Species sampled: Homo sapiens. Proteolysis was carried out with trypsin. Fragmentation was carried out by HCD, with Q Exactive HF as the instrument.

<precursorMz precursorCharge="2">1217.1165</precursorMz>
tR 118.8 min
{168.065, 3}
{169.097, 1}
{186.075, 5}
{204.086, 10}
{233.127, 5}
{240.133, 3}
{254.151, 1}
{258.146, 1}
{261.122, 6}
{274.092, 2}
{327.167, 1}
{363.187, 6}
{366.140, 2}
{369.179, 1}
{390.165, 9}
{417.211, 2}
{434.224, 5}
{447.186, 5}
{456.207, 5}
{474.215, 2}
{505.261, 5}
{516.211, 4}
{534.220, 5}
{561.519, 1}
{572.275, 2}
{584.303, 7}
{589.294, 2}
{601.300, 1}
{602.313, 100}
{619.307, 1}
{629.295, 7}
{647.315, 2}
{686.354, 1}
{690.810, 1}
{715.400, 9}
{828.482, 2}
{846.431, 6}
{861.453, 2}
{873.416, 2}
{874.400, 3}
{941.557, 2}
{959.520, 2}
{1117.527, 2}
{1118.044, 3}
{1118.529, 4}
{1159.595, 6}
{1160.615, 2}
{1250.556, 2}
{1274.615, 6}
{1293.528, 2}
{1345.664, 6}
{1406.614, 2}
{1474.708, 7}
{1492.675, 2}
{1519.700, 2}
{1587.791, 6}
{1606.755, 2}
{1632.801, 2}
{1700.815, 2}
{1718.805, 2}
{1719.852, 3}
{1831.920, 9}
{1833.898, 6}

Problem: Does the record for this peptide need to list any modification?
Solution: No.

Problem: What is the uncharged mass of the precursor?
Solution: A neutral mass of 2432.218 Da follows from (m/z − 1.00728) × 2.

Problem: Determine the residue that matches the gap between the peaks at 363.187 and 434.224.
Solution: A residue mass of 71.037, that of alanine (A), matches the observed gap of 71.037.

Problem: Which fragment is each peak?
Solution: 169.097 is internal PA, 233.127 is internal PY-CO, 240.133 is internal PAA, 258.146 is y2-H2O, 261.122 is internal PY, 327.167 is internal PAAS, 363.187 is y3, 390.165 is internal PYE, 434.224 is y4, 447.186 is internal PYEG, 456.207 is internal PAASE, 505.261 is y5, 534.220 is internal PYEGS, 572.275 is b5-NH3, 584.303 is y6-H2O, 589.294 is b5, 602.313 is y6, 629.295 is b6-NH3, 715.400 is y7, 828.482 is y8, 846.431 is b8, 941.557 is y9, 959.520 is b9, 1117.527 is y21++, 1159.595 is b11, 1274.615 is b12, 1345.664 is y13, 1474.708 is y14, 1492.675 is b14, 1587.791 is y15, 1700.815 is b16-H2O, 1718.805 is b16, 1831.920 is b17

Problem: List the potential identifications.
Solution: AKPYEGSILEADCDILIPAASEK
ID confidence: 99%

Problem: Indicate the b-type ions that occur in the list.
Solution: b5, b8, b9, b11, b12, b14, b16 and b17.